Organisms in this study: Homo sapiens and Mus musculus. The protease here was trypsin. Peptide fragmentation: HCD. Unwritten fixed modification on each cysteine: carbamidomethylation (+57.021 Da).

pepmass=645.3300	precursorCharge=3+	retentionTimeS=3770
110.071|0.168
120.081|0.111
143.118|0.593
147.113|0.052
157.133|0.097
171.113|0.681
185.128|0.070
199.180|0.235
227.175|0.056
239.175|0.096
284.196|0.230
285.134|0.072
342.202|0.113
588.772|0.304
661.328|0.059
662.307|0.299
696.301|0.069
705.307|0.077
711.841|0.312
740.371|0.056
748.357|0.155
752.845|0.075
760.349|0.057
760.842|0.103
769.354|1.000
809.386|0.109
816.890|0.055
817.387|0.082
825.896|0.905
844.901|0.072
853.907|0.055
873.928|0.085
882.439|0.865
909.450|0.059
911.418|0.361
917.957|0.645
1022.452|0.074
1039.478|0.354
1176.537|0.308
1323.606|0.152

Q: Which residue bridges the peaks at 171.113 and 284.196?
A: The peaks are 113.083 apart, matching leucine or isoleucine (L/I) with residue mass 113.084.

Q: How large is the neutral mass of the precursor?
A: 1932.968 Da, obtained as 3 × (m/z − 1.00728).

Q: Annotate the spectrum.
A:
y(1) 147.113
y(6) 661.328
y(7) 748.357
y(8) 911.418
y(9) 1039.478
y(10) 1176.537
y(10)++ 588.772
y(11) 1323.606
y(11)++ 662.307
y(12)++ 711.841
y(13)++ 769.354
y(14)++ 825.896
y(15)++ 882.439
y(16)++ 917.957
b(2) 171.113
b(3) 284.196
y(9)-NH3 1022.452
y(13)-H2O++ 760.349
y(13)-NH3++ 760.842
y(14)-H2O++ 816.890
y(14)-NH3++ 817.387
y(15)-NH3++ 873.928
y(16)-NH3++ 909.450
a(2) 143.118
AL-CO internal 157.133
AL internal 185.128
LI-CO internal 199.180
LI internal 227.175
FH internal 285.134
LID internal 342.202
imm H 110.071
imm F 120.081

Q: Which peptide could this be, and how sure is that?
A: VALIDVFHQYSGREGDK (99%)

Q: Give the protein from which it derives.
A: Protein S100-B (S100B, P04271, Homo sapiens), residues 9 to 25; it is shared, with other genes numbering 1.

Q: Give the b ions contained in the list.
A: b2 and b3.

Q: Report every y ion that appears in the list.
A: y1, y6, y7, y8, y9, y10, y11, y12, y13, y14, y15 and y16.